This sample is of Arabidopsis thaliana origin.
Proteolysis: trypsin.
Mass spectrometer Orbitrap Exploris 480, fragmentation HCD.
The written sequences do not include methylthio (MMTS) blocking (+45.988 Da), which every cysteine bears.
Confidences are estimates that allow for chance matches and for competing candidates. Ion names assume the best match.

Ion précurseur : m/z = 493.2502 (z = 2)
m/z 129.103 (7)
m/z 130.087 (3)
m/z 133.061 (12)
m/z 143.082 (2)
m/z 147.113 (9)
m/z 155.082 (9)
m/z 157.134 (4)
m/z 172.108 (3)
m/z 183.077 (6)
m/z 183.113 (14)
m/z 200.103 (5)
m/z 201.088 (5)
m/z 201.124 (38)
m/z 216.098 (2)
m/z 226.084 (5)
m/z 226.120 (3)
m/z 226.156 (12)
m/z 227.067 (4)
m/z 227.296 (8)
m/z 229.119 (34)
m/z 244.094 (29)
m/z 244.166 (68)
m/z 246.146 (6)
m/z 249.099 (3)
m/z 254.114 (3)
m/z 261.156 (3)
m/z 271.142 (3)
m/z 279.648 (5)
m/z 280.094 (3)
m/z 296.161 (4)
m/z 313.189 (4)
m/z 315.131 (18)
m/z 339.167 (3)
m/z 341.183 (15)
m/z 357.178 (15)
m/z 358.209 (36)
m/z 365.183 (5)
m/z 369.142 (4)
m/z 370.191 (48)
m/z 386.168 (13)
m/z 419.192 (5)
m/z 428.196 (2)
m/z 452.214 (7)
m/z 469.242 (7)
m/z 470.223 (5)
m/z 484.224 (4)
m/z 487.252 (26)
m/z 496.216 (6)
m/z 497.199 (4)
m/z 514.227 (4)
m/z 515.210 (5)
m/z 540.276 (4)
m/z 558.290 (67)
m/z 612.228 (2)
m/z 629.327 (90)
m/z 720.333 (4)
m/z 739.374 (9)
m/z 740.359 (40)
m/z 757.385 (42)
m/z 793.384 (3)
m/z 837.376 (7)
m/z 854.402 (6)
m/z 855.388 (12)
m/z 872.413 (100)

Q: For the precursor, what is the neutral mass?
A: From (m/z − 1.00728) × 2 we get 984.486 Da.

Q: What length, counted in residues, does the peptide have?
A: 9 residues.

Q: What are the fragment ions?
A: [(129.103, "y_1-18"), (130.087, "y_1-17"), (143.082, "int. AA"), (147.113, "y_1"), (172.108, "int. QA-28"), (183.077, "int. AE-18"), (200.103, "int. QA"), (201.088, "int. AE"), (201.124, "a_2"), (216.098, "int. DQ-28"), (226.156, "y_2-18"), (229.119, "b_2"), (244.094, "int. DQ"), (244.166, "y_2"), (271.142, "int. QAA"), (279.648, "y_5^2"), (315.131, "int. DQA"), (339.167, "b_3-18"), (341.183, "y_3-17"), (357.178, "b_3"), (358.209, "y_3"), (370.191, "y_7-18^2"), (386.168, "int. DQAA"), (428.196, "y_8-17^2"), (469.242, "y_4-18"), (470.223, "y_4-17"), (487.252, "y_4"), (540.276, "y_5-18"), (558.290, "y_5"), (629.327, "y_6"), (739.374, "y_7-18"), (740.359, "y_7-17"), (757.385, "y_7"), (854.402, "y_8-18"), (855.388, "y_8-17"), (872.413, "y_8")]

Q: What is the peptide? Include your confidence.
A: IDQAAENPK
Match probability: 0.99

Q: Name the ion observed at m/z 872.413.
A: For m/z 872.413, the assignment is y_8: the last 8 residues (DQAAENPK), charge 1+.